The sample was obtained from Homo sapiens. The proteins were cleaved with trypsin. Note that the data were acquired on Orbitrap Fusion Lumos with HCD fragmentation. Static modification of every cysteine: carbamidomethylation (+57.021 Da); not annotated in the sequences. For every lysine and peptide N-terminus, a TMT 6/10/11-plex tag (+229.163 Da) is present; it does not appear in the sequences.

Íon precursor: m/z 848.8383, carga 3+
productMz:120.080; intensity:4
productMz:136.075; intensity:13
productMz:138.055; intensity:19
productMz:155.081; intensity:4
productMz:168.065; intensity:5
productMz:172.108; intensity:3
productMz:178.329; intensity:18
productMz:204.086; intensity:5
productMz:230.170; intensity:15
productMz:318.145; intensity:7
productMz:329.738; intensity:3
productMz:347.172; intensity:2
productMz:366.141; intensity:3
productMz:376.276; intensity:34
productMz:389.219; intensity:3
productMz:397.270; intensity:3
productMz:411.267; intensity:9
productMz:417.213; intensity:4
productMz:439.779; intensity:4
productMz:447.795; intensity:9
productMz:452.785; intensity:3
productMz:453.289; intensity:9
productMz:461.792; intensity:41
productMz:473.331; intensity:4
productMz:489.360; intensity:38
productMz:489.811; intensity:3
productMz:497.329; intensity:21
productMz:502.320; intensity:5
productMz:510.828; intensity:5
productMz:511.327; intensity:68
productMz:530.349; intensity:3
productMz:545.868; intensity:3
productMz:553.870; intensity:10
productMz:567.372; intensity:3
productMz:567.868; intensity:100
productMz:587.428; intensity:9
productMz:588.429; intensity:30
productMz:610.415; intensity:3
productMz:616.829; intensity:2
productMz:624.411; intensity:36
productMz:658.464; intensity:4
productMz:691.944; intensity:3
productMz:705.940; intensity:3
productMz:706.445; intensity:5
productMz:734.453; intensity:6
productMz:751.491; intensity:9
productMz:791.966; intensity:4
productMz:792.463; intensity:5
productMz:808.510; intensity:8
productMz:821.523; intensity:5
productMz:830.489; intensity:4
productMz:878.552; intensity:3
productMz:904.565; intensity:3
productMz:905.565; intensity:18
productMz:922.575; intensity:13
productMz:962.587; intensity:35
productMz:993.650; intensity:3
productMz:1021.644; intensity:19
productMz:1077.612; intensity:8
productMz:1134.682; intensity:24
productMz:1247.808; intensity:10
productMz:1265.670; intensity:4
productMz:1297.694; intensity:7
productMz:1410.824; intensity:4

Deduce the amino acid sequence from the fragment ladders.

Neutral precursor mass: 2543.493 Da, from m/z 848.8383 at charge 3+.

y series read C-terminus first; origin at water plus a proton (19.018):
y1 376.276: +357.258 = K(+229.16)
y2 489.360: +113.084 = L/I
y3 588.429: +99.069 = V
y4 751.491: +163.062 = Y
y5 808.510: +57.019 = G
y6 905.565: +97.055 = P
y7 962.587: +57.022 = G
y8 1077.612: +115.025 = a mass that would fit D
y10 1297.694: +220.082 = a gap that may be G + Y (this step gives no order)
From the last y ion up to MH+: 1246.81 = unidentified residues

b ions read from the N-terminal end; the starting point is a proton (1.007):
b1 587.428: +586.421 = K(+229.16) with the terminal +229.16
b2 658.464: +71.036 = A
b3 821.523: +163.059 = Y
b4 922.575: +101.052 = T
b5 1021.644: +99.069 = V
b7 1247.808: +226.164 = a mass that would fit L/I + L/I

Reading, N- to C-terminus: KAYTV[226.164][220.082][115.025]GPGYVLK (unresolved stretches are given as masses). L = Leu or Ile.

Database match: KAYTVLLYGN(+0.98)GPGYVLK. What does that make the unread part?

226.164: LL, 226.168 by calculation
220.082: YG, 220.085 by calculation
115.025: N(+0.98), 115.027 by calculation
The peptide's calculated mass is 2543.497 Da.

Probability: 99%
Labelled peaks: 567.868 is b6 2+, 511.327 is b5 2+, 461.792 is b4 2+, 489.360 is y2, 624.411 is b7 2+, 962.587 is y7, 376.276 is y1, 588.429 is y3, 1021.644 is b5, 905.565 is y6, 230.170 is whole tag, 136.075 is Y immonium, 922.575 is b4, 1247.808 is b7, 411.267 is b3 2+, 453.289 is y6 2+, 751.491 is y4, 587.428 is b1, 808.510 is y5, 1077.612 is y8, 1297.694 is y10, 318.145 is int. PGY, 734.453 is b9 2+, 792.463 is b10 2+ M+1, 502.320 is b5-H2O 2+, 821.523 is b3, 706.445 is b8 2+ M+1, 155.081 is int. GP, 658.464 is b2, 791.966 is b10 2+, 417.213 is int. PGYV, 452.785 is b4-H2O 2+, 329.738 is b2 2+, 993.650 is a5, 705.940 is b8 2+, 904.565 is b4-H2O